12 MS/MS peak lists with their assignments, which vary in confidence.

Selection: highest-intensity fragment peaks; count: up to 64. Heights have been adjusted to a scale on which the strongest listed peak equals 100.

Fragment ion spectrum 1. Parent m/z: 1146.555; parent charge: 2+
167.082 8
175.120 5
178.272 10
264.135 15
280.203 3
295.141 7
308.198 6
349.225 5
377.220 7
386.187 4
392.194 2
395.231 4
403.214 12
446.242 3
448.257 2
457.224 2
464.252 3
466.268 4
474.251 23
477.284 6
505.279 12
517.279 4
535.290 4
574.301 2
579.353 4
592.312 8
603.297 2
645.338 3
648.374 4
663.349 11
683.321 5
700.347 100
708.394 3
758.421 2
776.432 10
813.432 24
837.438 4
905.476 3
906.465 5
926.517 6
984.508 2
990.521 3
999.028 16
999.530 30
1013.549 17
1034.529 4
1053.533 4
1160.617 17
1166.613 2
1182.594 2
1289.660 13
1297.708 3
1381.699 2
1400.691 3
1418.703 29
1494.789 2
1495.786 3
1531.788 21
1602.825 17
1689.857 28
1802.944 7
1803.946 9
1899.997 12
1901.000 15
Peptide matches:
#1 GAS[+79.9663]PPISAIEEFSIIPEAPMR	high
Molecular formula: C99H159N24O34PS | Backbone bonds with an ion: 16 of 20
Explained peaks: 700.35 = y6, 999.53 = y18^2 M+1, 1418.70 = y12, 813.43 = y7, 474.25 = y4, 1531.79 = y13, 1013.55 = y9, 1160.62 = y10, 1602.83 = y14, 999.03 = y18^2, 1901.00 = y17 M+1, 1289.66 = y11, 403.21 = y3, 505.28 = b6-98, 1900.00 = y17, 663.35 = b8-98, 776.43 = b9-98, 1803.95 = y16 M+1, 592.31 = b7-98, 1802.94 = y16, 295.14 = b4-98, 926.52 = y8, 308.20 = int(PPI), 683.32 = y6-17, 175.12 = y1, 579.35 = int(PPISAI), 386.19 = y3-17, 395.23 = int(PPIS), 466.27 = int(PPISA), 1400.69 = y12-18, 990.52 = y18-17^2, 1495.79 = b15-98 M+1, 645.34 = y11^2, 905.48 = b10-98, 603.30 = y5, 457.22 = y4-17, 1494.79 = b15-98, 392.19 = b5-98, 1381.70 = b14-98

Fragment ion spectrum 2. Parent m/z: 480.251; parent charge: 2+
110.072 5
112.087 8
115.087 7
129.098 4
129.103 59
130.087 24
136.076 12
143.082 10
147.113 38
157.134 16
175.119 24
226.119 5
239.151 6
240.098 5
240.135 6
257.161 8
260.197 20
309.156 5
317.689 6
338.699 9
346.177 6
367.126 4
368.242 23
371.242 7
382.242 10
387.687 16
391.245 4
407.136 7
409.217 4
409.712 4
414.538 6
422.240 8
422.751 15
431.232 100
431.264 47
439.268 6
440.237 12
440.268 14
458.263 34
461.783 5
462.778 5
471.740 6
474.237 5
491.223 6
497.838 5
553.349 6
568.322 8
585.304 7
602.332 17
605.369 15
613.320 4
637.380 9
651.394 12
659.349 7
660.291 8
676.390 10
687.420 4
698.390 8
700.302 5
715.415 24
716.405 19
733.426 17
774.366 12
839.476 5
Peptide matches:
#1 KGLS[+79.9663]SFLK	medium
#2 KGLSS[+79.9663]FLK	very low
Explained peaks for the first candidate: 129.10 = y1-18, 431.26 = precursor-98^2, 147.11 = y1, 130.09 = y1-17, 715.42 = b7-98, 368.24 = b4-98, 260.20 = y2, 733.43 = y7-98, 602.33 = b6-98, 387.69 = y6^2, 774.37 = y6, 676.39 = y6-98, 338.70 = y6-98^2, 471.74 = precursor-17^2, 700.30 = b6

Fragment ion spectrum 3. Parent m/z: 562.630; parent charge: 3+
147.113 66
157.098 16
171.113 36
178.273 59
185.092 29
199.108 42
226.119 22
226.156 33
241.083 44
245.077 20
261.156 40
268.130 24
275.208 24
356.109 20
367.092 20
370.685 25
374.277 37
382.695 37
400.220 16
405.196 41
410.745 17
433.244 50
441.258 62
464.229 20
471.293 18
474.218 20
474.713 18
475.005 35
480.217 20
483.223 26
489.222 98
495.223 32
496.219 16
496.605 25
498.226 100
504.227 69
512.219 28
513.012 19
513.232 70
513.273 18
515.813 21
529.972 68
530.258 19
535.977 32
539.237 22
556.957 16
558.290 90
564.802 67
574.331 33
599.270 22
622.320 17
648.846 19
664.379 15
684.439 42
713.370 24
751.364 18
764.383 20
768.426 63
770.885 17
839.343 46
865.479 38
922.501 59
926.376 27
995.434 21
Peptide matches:
#1 KRSS[+79.9663]PKGPPLPAENK	medium
#2 KRS[+79.9663]SPKGPPLPAENK	very low
Explained peaks for the first candidate: 558.29 = y5, 529.97 = precursor-98^3, 564.80 = b10^2, 147.11 = y1, 768.43 = y7, 441.26 = b4-98, 922.50 = y9, 433.24 = y8^2, 261.16 = y2, 865.48 = y8, 382.70 = b6^2, 574.33 = y11^2, 713.37 = b13^2, 539.24 = b4, 515.81 = b10-98^2, 764.38 = b6, 648.85 = b12^2, 770.89 = y14-17^2, 410.75 = b8-98^2, 622.32 = int(PLPAEN), 556.96 = precursor-17^3, 664.38 = b13-98^2

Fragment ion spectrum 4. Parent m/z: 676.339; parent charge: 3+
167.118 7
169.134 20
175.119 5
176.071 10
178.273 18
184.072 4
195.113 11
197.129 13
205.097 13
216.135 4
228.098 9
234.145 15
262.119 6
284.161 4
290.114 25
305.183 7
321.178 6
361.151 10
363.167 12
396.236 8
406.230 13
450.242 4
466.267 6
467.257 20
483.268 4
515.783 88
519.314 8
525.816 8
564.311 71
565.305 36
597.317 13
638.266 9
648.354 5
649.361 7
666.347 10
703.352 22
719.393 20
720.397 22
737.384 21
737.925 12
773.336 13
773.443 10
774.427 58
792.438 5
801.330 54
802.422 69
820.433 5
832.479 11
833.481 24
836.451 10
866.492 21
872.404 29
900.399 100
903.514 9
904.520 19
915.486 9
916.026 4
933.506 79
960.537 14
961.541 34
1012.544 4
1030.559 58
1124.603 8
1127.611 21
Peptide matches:
#1 ARVS[+79.9663]SGYVPPPVATPFSSK	medium
#2 ARVSS[+79.9663]GYVPPPVATPFSSK	very low
Explained peaks for the first candidate: 900.40 = b8, 515.78 = y10^2, 933.51 = y9, 564.31 = y11^2, 802.42 = b8-98, 1030.56 = y10, 801.33 = b7, 565.31 = y5, 872.40 = a8, 703.35 = b7-98, 1127.61 = y11, 737.38 = y7, 169.13 = int(VP-28), 467.26 = y9^2, 234.15 = y2, 773.34 = a7, 197.13 = int(VP), 195.11 = int(PP), 666.35 = y6, 836.45 = y8, 638.27 = b6, 396.24 = b4-98, 167.12 = int(PP-28), 466.27 = int(PPVAT), 321.18 = y3, 216.14 = y2-18, 483.27 = b5-98, 450.24 = y4-18, 1012.54 = y10-18

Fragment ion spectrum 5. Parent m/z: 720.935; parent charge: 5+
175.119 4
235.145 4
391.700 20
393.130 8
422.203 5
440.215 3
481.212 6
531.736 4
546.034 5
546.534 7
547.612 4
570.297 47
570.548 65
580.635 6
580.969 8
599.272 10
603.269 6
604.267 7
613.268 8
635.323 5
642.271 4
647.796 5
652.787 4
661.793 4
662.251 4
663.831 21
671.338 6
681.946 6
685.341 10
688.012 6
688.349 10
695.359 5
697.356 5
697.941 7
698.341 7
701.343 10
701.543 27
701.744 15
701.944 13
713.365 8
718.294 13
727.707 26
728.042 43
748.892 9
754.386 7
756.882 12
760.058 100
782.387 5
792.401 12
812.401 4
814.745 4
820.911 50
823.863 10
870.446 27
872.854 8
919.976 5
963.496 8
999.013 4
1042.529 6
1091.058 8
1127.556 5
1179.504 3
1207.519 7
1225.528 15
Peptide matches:
#1 S[+79.9663]RS[+79.9663]PLDKDTYPPSASVVGASVGGHRHPPGGGGGQR	high
Molecular formula: C145H232N50O54P2 | Backbone bonds with an ion: 16 of 34
Explained peaks: 760.06 = y25^3, 820.91 = y18^2, 728.04 = y24^3 M+1, 870.45 = y19^2, 701.54 = precursor-98^5 M+1, 727.71 = y24^3, 663.83 = y14^2, 391.70 = y9^2, 1225.53 = b10-98, 701.74 = precursor-98^5 M+2, 701.94 = precursor-98^5 M+3, 718.29 = b6-98, 756.88 = y16^2, 792.40 = y17^2, 685.34 = y8, 701.34 = precursor-98^5, 580.97 = y19^3 M+1, 1091.06 = y24^2, 713.37 = y15^2, 963.50 = y21^2, 613.27 = b10-98^2, 393.13 = b3-98, 872.85 = b15-18^2, 580.64 = y19^3, 481.21 = b8-98^2, 1042.53 = y23^2, 603.27 = b5-98, 695.36 = y23^3, 919.98 = y20^2, 635.32 = y13^2, 782.39 = y9, 661.79 = b11-98^2, 547.61 = y18^3, 812.40 = y18-17^2, 175.12 = y1, 531.74 = b9-98^2, 999.01 = y22^2, 662.25 = b10^2, 440.22 = int(PPSAS)

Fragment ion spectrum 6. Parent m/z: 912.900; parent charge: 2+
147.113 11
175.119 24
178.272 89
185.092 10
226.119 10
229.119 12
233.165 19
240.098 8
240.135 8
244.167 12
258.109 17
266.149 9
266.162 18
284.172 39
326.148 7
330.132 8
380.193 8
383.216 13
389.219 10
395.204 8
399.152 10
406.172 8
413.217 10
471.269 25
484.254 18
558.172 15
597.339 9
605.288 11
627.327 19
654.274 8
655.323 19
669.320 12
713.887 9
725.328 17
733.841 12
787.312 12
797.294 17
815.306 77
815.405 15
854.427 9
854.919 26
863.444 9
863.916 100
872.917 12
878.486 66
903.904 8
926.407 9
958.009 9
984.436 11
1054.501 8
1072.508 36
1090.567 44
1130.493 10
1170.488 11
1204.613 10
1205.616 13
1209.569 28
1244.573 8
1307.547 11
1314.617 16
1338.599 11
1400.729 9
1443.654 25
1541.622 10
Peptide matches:
#1 FLQEHGS[+79.9663]DSFLAEHK	low
#2 FLQEHGSDS[+79.9663]FLAEHK	low
Explained peaks for the first candidate: 863.92 = precursor-98^2, 284.17 = y2, 1072.51 = y10-98, 1209.57 = y11-98, 1443.65 = b13-98, 627.33 = a5, 655.32 = b5, 233.17 = a2, 484.25 = y4, 266.16 = y2-18, 1314.62 = b12-98, 733.84 = y13-98^2, 1307.55 = y11, 1170.49 = y10, 147.11 = y1, 605.29 = y11-98^2, 1130.49 = b10-98, 389.22 = b3, 413.22 = y3, 597.34 = y5, 654.27 = y11^2, 395.20 = y3-18, 903.90 = precursor-18^2

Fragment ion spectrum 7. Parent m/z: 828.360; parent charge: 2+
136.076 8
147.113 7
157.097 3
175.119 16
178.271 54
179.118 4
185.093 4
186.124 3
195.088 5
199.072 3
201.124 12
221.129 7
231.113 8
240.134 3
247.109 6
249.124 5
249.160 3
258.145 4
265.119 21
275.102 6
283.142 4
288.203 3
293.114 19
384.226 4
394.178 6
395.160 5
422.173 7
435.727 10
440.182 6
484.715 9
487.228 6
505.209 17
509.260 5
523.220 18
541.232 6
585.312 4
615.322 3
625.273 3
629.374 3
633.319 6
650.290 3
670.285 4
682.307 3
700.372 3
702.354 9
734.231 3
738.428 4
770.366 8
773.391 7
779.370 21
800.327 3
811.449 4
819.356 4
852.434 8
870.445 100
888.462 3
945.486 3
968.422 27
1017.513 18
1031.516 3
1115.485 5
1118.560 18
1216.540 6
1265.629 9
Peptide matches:
#1 EYFTFPASKS[+79.9663]QDR	fairly high
Molecular formula: C71H103N18O26P | Backbone bonds with an ion: 6 of 12
Explained peaks: 870.45 = y8-98, 968.42 = y8, 779.37 = precursor-98^2, 265.12 = a2, 293.11 = b2, 1118.56 = y10-98, 1017.51 = y9-98, 523.22 = b4-18, 175.12 = y1, 435.73 = y8-98^2, 702.35 = y6-98, 484.72 = y8^2, 1265.63 = y11-98, 231.11 = int(FT-18), 136.08 = immonium Y, 773.39 = y7-98, 221.13 = int(FT-28), 422.17 = b3-18, 541.23 = b4, 275.10 = b2-18, 633.32 = y11-98^2, 440.18 = b3, 487.23 = y4-98, 1216.54 = y10, 249.12 = int(FT), 1115.49 = y9, 509.26 = y9-98^2, 670.29 = b5-18, 384.23 = int(PASK), 819.36 = precursor-18^2, 800.33 = y6, 682.31 = y11^2, 615.32 = y5-98

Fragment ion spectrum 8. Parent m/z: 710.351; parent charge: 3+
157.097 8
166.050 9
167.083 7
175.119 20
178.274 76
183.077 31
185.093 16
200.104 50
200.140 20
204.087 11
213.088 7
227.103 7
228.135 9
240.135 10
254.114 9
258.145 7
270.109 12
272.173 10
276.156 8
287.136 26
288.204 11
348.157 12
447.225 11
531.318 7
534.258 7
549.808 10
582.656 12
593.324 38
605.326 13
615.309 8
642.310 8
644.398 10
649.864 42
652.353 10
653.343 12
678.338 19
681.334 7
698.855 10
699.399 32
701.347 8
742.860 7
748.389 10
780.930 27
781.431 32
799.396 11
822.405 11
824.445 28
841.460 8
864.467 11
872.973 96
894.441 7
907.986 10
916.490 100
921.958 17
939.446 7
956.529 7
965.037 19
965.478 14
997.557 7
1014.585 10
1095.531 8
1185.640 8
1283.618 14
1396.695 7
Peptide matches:
#1 AQSPSYVISTGVS[+79.9663]PSRGSLR	low
#2 AQSPSYVISTGVSPSRGS[+79.9663]LR	very low
#3 AQSPSYVISTGVSPS[+79.9663]RGSLR	very low
Explained peaks for the first candidate: 916.49 = y18-98^2, 872.97 = y17-98^2, 200.10 = b2, 649.86 = y13-98^2, 593.32 = y12-98^2, 699.40 = y14-98^2, 781.43 = y15-98^2 M+1, 183.08 = b2-17, 824.45 = y16-98^2, 780.93 = y15-98^2, 287.14 = b3, 175.12 = y1, 921.96 = y17^2, 185.09 = int(SP), 1283.62 = y12, 965.48 = y18^2, 348.16 = int(PSY), 270.11 = b3-17, 288.20 = y2, 447.23 = int(PSYV), 748.39 = y14^2, 698.86 = y13^2, 240.14 = int(TGV-18), 549.81 = y11-98^2, 157.10 = int(GV), 841.46 = y8-98, 1185.64 = y12-98, 642.31 = y12^2, 1095.53 = y10, 997.56 = y10-98, 939.45 = y8, 258.15 = int(TGV), 167.08 = int(SP-18), 1396.70 = y13

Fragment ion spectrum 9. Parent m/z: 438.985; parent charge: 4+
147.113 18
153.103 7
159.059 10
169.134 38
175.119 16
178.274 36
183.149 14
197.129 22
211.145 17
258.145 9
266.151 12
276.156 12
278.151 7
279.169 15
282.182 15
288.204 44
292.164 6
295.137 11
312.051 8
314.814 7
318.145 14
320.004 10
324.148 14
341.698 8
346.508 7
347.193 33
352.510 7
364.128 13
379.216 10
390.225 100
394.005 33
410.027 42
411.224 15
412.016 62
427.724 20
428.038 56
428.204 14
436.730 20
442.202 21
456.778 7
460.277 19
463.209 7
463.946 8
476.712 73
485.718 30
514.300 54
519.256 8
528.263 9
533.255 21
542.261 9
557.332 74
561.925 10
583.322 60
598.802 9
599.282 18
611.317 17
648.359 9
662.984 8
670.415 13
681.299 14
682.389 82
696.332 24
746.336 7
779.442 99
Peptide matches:
#1 HRS[+79.9663]LTAHSLLPLAEK	medium
#2 HRSLT[+79.9663]AHSLLPLAEK	very low
Explained peaks for the first candidate: 557.33 = y5, 476.71 = b8-18^2, 347.19 = y3, 485.72 = b8^2, 442.20 = b7^2, 533.26 = b9-18^2, 436.73 = b8-98^2, 460.28 = y4, 147.11 = y1, 279.17 = y5^2, 282.18 = int(PLA), 411.22 = int(PLAE), 324.15 = b8^3, 670.42 = y6, 276.16 = y2, 295.14 = b7^3, 542.26 = b9^2, 598.80 = b10^2, 258.15 = y2-18, 648.36 = b6-98, 746.34 = b6

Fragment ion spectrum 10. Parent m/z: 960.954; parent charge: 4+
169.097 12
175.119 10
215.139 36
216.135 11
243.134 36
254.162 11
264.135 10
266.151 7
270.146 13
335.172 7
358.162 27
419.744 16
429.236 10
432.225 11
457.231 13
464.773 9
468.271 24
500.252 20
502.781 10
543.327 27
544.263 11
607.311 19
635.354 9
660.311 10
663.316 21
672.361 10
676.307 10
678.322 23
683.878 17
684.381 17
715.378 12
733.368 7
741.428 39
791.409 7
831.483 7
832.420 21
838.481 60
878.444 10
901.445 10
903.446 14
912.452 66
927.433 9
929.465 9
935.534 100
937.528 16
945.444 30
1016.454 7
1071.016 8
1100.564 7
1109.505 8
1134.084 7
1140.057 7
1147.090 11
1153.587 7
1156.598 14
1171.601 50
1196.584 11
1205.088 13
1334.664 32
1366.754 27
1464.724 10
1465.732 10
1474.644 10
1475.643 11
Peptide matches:
#1 LEDVSKPPAYAYPATPSSHPTS[+79.9663]PPPAS[+79.9663]PPPTPGITR	very low
#2 LEDVSKPPAYAYPAT[+79.9663]PSSHPTSPPPAS[+79.9663]PPPTPGITR	very low
#3 LEDVSKPPAYAYPATPS[+79.9663]SHPTSPPPAS[+79.9663]PPPTPGITR	very low
#4 LEDVSKPPAYAYPATPSS[+79.9663]HPTSPPPAS[+79.9663]PPPTPGITR	very low
Explained peaks for the first candidate: 935.53 = y9, 838.48 = y8, 1171.60 = b11, 741.43 = y7, 215.14 = a2, 243.13 = b2, 1334.66 = b12, 543.33 = y5, 358.16 = b3, 1366.75 = y14-98, 468.27 = y9^2, 663.32 = int(PPAYAY), 500.25 = int(PPAYA), 684.38 = y14-98^2 M+1, 683.88 = y14-98^2, 419.74 = y8^2, 270.15 = int(PAT), 1205.09 = y24-98^2, 457.23 = b4, 169.10 = int(PA), 544.26 = b5, 216.14 = int(SK), 672.36 = b6, 175.12 = y1, 502.78 = y10-98^2, 1465.73 = y14 M+1, 429.24 = a4, 1464.72 = y14, 635.35 = y13-98^2, 1100.56 = b10, 1140.06 = b22-98^2, 1153.59 = b11-18, 266.15 = int(PPA)

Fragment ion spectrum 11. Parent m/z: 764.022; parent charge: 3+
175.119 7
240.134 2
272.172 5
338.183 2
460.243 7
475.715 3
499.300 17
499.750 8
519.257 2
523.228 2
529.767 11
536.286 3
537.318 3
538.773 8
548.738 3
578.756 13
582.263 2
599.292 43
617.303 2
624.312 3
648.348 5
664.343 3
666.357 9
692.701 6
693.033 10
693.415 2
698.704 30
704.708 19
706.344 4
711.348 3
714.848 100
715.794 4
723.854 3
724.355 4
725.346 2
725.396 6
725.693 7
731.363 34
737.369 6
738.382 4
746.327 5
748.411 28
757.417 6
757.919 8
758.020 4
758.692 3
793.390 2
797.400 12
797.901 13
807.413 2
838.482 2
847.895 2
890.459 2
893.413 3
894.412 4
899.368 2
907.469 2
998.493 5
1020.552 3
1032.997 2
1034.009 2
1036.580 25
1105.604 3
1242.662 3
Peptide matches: unidentified

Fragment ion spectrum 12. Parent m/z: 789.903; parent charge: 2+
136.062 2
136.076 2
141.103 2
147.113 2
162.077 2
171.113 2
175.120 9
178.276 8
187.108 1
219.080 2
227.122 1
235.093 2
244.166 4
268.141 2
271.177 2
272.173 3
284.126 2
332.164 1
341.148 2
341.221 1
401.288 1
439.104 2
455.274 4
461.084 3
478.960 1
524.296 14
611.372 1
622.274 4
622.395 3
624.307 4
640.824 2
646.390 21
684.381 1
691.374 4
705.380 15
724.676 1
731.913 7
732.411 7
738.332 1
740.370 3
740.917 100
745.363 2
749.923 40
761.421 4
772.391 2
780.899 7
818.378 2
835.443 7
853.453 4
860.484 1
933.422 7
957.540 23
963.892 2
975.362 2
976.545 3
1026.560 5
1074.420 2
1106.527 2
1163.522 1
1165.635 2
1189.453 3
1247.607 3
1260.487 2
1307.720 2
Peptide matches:
#1 VAQRS[+79.9663]PVDSGTILR	high
Molecular formula: C63H112N21O24P | Backbone bonds with an ion: 10 of 13
Explained peaks: 740.92 = precursor-98^2, 957.54 = y9, 646.39 = y6, 524.30 = b5-98, 175.12 = y1, 933.42 = b8, 835.44 = b8-98, 780.90 = precursor-18^2, 1026.56 = y10-98, 622.27 = b5, 761.42 = y7, 455.27 = b4, 740.37 = y13^2, 271.18 = a3, 1106.53 = y10-18, 171.11 = b2, 640.82 = y11^2, 860.48 = y8, 401.29 = y3

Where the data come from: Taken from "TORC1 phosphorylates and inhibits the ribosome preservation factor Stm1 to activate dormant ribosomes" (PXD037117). Species in the dataset: Saccharomyces cerevisiae and Homo sapiens. Acquisition instrument: Orbitrap Fusion Lumos.